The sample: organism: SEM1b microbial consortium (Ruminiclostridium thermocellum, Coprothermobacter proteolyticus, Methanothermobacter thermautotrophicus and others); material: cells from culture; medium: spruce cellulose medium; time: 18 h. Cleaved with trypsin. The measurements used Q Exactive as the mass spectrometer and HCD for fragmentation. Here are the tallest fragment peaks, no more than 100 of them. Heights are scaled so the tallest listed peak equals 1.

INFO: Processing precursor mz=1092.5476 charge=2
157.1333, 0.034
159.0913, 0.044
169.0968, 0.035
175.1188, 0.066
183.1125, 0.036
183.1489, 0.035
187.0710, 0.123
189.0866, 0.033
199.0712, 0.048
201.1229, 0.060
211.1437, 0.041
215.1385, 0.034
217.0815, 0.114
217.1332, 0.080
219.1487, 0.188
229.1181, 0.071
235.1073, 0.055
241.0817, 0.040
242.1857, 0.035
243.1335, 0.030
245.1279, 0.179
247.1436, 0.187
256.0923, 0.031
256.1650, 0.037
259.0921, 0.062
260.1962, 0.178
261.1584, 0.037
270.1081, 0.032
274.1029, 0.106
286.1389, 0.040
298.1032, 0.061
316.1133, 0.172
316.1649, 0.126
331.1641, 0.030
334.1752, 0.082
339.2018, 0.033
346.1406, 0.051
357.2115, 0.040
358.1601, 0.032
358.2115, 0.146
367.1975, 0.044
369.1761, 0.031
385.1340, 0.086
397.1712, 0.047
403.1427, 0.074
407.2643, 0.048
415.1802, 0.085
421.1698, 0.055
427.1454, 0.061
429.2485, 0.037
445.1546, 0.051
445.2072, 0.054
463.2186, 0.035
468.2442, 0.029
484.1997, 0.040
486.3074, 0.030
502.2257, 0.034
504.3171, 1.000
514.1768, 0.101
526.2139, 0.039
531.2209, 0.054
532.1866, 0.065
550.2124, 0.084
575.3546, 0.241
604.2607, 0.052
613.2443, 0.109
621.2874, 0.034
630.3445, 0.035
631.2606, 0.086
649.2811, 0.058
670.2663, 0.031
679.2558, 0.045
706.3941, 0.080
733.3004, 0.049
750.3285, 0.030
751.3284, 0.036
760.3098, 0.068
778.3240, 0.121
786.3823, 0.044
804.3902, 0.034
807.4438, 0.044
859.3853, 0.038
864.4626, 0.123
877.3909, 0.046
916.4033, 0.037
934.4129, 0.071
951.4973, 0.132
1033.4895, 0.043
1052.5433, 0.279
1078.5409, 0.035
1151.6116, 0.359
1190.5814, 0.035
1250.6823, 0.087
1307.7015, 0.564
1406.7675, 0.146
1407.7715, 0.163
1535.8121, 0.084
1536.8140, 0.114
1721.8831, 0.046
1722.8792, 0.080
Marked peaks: y2 +LK at 260.1962; y3 +F at 407.2643; y4 +P at 504.3171; y5 +A at 575.3546; y6 +M at 706.3941; y7 +T at 807.4438; y8 +G at 864.4626; y9 +S at 951.4973; y10 +T at 1052.5433; y11 +V at 1151.6116; y12 +V at 1250.6823; y13 +G at 1307.7015; y14 +V at 1406.7675; y15 +E at 1535.8121; y17 +GE at 1721.8831; b2 +VF at 247.1436; b3 +S at 334.1752; b4 +E at 463.2186; b6 +GE at 649.2811; b7 +E at 778.3240; b8 +V at 877.3909; b9 +G at 934.4129; b10 +V at 1033.4895; y2-18 at 242.1857; y4-18 at 486.3074; b3-18 at 316.1649; b4-18 at 445.2072; b5-18 at 502.2257; b7-18 at 760.3098; b8-18 at 859.3853; b9-18 at 916.4033; a2 at 219.1487; a6 at 621.2874; a7 at 750.3285; AP internal at 169.0968; VT-18 internal at 183.1125; EG internal at 187.0710; TS internal at 189.0866; SE-18 internal at 199.0712; VT internal at 201.1229; SE internal at 217.0815; PF-28 internal at 217.1332; EV internal at 229.1181; FS internal at 235.1073; EE-18 internal at 241.0817; PF internal at 245.1279; SEG-18 internal at 256.0923; VGV internal at 256.1650; EE internal at 259.0921; FL internal at 261.1584; SEG internal at 274.1029; EVG internal at 286.1389; EGE-18 internal at 298.1032; EGE internal at 316.1133; GVVT internal at 357.2115; EEV internal at 358.1601; PFL internal at 358.2115; SEGE internal at 403.1427; GEEV internal at 415.1802; FSEG internal at 421.1698; APFL internal at 429.2485; EGEE internal at 445.1546; y14+i at 1407.7715; y15+i at 1536.8140; y17+i at 1722.8792
Rank 1: VFSEGEEVGVVTSGTMAPFLK - 99%
Modifications: none; Molecular formula: C98H154N22O32S; Calculated mass: 2183.0820 Da; Precursor error: -0.6 ppm; Matched intensity: 81%; Bonds covered: 17 of 20; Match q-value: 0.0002; Species: Coprothermobacter proteolyticus; Precursor neutral mass: 2183.081 Da